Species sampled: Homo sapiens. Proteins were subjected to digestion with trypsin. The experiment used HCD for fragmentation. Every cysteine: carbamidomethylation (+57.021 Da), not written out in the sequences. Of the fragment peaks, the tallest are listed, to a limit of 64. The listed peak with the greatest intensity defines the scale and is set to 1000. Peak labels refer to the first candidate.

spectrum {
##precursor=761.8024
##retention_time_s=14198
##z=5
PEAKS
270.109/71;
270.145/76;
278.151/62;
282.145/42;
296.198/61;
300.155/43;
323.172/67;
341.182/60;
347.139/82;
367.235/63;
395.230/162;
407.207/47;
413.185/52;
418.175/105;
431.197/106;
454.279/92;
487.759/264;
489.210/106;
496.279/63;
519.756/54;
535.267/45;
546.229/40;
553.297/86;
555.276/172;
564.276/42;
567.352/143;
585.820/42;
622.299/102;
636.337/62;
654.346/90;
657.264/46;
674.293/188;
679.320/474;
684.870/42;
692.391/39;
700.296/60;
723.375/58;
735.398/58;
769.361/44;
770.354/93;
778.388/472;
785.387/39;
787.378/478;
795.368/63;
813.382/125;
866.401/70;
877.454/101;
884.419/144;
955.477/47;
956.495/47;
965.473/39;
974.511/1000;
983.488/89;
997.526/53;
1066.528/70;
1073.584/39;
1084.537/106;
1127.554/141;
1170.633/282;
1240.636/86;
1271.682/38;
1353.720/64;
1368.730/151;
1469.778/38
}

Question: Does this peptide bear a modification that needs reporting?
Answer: Yes, as follows: oxidation on M2.

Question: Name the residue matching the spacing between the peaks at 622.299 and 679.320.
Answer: The distance between the peaks is 57.021, which fits the residue mass of glycine (G), 57.021.

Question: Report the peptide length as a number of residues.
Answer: Length: 38 residues.

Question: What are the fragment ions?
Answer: y3 +MTR = 407.207, y4 +Q = 535.267, y5 +S = 622.299, y6 +G = 679.320, y7 +V = 778.388, y8 +V = 877.454, y9 +P = 974.511, y9^2 = 487.759, y10 +V = 1073.584, y11 +P = 1170.633, y11^2 = 585.820, y12 +T = 1271.682, y12^2 = 636.337, y13 +P = 1368.730, y13^2 = 684.870, y14 +T = 1469.778, y14^2 = 735.398, b3 +AM(+15.99)Q = 347.139, b4 +A = 418.175, b5 +A = 489.210, b6 +G = 546.229, b7 +Q = 674.293, b8 +I = 787.378, b12 = 1127.554, b13 +L = 1240.636, b14 +L = 1353.720, y9-18 = 956.495, b7-17 = 657.264, b8-64 = 723.375, b8-18 = 769.361, b8-17 = 770.354, int(PDG) = 270.109, int(PAT) = 270.145, int(TPT-18) = 282.145, int(VPV) = 296.198, int(TPT) = 300.155, int(PATA) = 341.182, int(PTPV) = 395.230, int(PTMT) = 431.197, int(PDGLAV) = 553.297, int(PATALL) = 567.352

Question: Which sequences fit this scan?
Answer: AM(+15.99)QAAGQIPATALLPTMTPDGLAVTPTPVPVVGSQMTR [99%]

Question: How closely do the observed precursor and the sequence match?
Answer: From the calculated m/z, 761.7998, an error of +3.5 ppm follows.